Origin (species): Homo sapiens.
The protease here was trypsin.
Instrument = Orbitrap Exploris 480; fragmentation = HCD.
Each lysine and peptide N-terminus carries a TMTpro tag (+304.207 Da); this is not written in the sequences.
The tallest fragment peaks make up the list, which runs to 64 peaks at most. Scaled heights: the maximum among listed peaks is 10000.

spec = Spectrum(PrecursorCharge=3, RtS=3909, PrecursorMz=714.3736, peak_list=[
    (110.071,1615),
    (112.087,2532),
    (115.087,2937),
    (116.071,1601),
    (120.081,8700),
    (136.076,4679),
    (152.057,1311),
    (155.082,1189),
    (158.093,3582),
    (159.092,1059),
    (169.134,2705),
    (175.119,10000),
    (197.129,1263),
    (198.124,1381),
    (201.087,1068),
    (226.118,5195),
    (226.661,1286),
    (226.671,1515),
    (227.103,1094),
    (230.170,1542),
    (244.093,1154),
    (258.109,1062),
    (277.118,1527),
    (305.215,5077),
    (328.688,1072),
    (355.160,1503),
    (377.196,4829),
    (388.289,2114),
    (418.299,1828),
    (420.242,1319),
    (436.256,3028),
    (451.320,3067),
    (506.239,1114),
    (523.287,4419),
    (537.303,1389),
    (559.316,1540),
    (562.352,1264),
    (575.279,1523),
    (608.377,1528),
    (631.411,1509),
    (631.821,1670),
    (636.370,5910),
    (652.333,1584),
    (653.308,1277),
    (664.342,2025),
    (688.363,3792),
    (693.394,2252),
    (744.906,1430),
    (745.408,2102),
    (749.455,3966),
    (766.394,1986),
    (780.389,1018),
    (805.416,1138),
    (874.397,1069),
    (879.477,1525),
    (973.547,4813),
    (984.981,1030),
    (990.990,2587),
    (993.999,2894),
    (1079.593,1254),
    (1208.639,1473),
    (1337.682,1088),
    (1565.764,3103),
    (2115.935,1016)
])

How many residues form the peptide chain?
A total of 15 residues.

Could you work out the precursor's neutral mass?
First m/z − 1.00728, then × 3: 2140.099 Da.

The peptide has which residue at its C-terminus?
Arginine, i.e. R.

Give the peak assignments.
175.119 -> y1 +R | 377.196 -> y3 +AM | 506.239 -> y4 +E | 653.308 -> y5 +F | 766.394 -> y6 +L | 879.477 -> y7 +L | 1079.593 -> y9 +SL | 1208.639 -> y10 +E | 1337.682 -> y11 +E | 1565.764 -> y13 +PM | 420.242 -> b1 +D | 575.279 -> b7 2+ | 631.821 -> b8 2+ +L | 688.363 -> b9 2+ +L | 744.906 -> b10 2+ +L | 158.093 -> y1-NH3 | 559.316 -> b2-NH3 | 328.688 -> b3-NH3 2+ | 112.087 -> imm. R-NH3 | 120.081 -> imm. F | 305.215 -> whole tag | 745.408 -> b10 2+ 13C

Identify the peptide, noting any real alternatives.
DRPMEESLLLFEAMR (0.99)

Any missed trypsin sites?
No, none.

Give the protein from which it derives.
Glutamine--tRNA ligase (QARS1, P47897), residues 377 to 391.

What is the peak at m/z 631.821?
m/z 631.821 is due to b8 2+, that is, the first 8 residues (DRPMEESL), charge 2+.

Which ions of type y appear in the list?
y1, y3, y4, y5, y6, y7, y9, y10, y11 and y13.